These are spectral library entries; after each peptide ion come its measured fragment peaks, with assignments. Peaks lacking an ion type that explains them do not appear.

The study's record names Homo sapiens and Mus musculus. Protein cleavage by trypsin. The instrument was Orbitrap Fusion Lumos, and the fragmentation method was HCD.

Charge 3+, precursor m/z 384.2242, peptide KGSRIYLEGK
147.113 = 22% [y1], 186.124 = 15% [b2], 187.108 = 7% [y2-NH3], 204.135 = 61% [y2], 301.162 = 7% [internal GSR], 315.167 = 15% [y3-H2O],
333.177 = 9% [y3], 344.693 = 16% [b6-NH3++], 378.549 = 37% [p-NH3+++], 401.235 = 10% [b7-NH3++], 446.261 = 7% [y4], 465.757 = 10% [b8-NH3++],
483.275 = 7% [y8++], 494.268 = 6% [b9-NH3++], 502.781 = 11% [b9++], 511.786 = 100% [y9++], 609.324 = 7% [y5], 688.378 = 19% [b6-NH3],
801.461 = 12% [b7-NH3]
Conf.: very strong

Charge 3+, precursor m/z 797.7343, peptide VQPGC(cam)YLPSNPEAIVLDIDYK
147.113 = 20% [y1], 211.108 = 22% [b2-NH3], 227.103 = 29% [internal PE], 228.134 = 43% [b2], 298.140 = 30% [internal PEA], 299.135 = 29% [internal PSN],
310.177 = 38% [y2], 315.113 = 23% [internal PGC(cam)], 412.220 = 25% [internal LPSN], 425.204 = 20% [y3], 478.176 = 23% [internal PGC(cam)Y], 525.231 = 24% [internal PSNPE],
538.290 = 25% [y4], 591.260 = 83% [internal PGC(cam)YL], 638.344 = 23% [y11++], 638.847 = 27% [y11++ M+1], 653.315 = 29% [y5], 766.398 = 59% [y6],
818.387 = 63% [b7], 865.466 = 100% [y7], 978.550 = 64% [y8], 1049.588 = 79% [y9], 1116.514 = 36% [b10], 1178.632 = 19% [y10],
1275.681 = 60% [y11], 1573.806 = 28% [y14]
Conf.: very strong

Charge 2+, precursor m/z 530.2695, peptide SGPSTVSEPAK
145.061 = 9% [b2], 147.113 = 10% [y1], 155.081 = 4% [internal GP], 157.097 = 12% [internal PS-CO], 167.081 = 7% [internal PS-H2O], 185.092 = 17% [internal PS],
218.150 = 5% [y2], 224.103 = 5% [b3-H2O], 242.114 = 11% [b3], 268.129 = 7% [internal PST-H2O], 286.140 = 4% [internal PST], 297.192 = 4% [y3-H2O],
311.135 = 8% [b4-H2O], 315.203 = 58% [y3], 329.145 = 4% [b4], 357.195 = 11% [y7-H2O++], 412.183 = 7% [b5-H2O], 444.246 = 6% [y4],
449.238 = 8% [y9-H2O++], 458.243 = 100% [y9++], 486.754 = 10% [y10++], 521.264 = 6% [p-H2O++], 601.283 = 4% [internal PSTVSE], 630.346 = 57% [y6],
731.393 = 73% [y7], 800.414 = 7% [y8-H2O], 818.425 = 80% [y8], 915.478 = 22% [y9]
Conf.: very strong